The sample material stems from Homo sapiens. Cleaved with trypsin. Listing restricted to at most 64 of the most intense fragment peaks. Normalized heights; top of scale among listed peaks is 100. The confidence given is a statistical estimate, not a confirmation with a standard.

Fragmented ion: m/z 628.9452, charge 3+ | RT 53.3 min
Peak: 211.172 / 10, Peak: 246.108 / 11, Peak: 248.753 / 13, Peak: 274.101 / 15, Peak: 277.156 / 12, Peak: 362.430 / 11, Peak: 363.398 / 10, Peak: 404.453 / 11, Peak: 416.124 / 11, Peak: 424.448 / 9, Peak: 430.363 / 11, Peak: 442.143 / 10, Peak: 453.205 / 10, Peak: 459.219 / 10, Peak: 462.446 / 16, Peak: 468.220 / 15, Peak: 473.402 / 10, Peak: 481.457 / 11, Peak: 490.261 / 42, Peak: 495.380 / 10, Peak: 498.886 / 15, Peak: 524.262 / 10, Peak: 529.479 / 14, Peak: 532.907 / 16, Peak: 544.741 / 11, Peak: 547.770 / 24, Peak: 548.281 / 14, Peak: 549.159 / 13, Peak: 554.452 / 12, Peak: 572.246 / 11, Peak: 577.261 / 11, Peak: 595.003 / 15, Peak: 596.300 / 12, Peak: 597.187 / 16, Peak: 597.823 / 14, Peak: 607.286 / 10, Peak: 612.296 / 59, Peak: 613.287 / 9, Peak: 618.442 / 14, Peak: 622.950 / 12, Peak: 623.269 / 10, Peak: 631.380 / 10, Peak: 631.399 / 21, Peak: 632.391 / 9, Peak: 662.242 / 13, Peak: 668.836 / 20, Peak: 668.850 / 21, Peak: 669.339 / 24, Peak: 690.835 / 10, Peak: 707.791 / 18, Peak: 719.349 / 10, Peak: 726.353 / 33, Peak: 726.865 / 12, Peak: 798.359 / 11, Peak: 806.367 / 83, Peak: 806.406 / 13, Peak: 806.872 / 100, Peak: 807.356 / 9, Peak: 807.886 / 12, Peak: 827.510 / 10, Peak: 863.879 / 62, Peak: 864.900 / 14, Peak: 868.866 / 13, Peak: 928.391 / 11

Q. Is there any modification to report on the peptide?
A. Yes: carbamidomethylation on the N-terminus and carbamidomethylation on C3.

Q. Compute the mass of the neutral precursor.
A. The neutral mass is 1883.814 Da, from (m/z − 1.00728) × 3.

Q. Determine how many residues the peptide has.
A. 15 residues in total.

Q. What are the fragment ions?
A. y(4) 524.26 | y(8)^2 490.26 | y(9)^2 547.77 | y(10)^2 612.30 | y(11)^2 668.84 | y(12)^2 726.35 | y(13)^2 806.37 | y(14)^2 863.88 | b(2) 274.10 | b(4) 549.16 | b(5) 662.24 | b(3)-H2O 416.12 | b(12)-H2O^2 707.79 | a(2) 246.11 | precursor-H2O^3 622.95 | precursor-NH3^3 623.27 | y(11)^2 iso1 669.34 | y(13)^2 iso1 806.87

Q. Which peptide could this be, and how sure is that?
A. [Carbamidomethyl]-TDC[Carbamidomethyl]DIEDDRLAAMFR, probability 0.85

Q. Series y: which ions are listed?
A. y4, y8, y9, y10, y11, y12, y13 and y14.

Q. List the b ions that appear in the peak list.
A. b2, b4 and b5.

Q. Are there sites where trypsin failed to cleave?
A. 1 in total, after R9.